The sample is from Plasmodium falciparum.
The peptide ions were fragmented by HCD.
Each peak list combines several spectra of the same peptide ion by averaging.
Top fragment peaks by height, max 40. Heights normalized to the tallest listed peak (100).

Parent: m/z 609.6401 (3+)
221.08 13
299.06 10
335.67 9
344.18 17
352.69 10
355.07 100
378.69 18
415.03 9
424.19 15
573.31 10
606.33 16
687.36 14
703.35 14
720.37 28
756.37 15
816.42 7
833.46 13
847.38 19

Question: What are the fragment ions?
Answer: 606.33 -> y4, 720.37 -> y5, 833.46 -> y6, 573.31 -> b4, 687.36 -> b5, 847.38 -> b6, 703.35 -> y5-NH3, 816.42 -> y6-NH3

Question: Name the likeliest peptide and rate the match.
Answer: (+144.10)-VTNNNC(+57.02)FLNSNNK(+144.10) [very strong]

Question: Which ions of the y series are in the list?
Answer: y4, y5 and y6.

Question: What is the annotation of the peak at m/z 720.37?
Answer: Assignment for m/z 720.37: y5, i.e. the last 5 residues (NSNNK), charge 1+.

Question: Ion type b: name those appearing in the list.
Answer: b4, b5 and b6.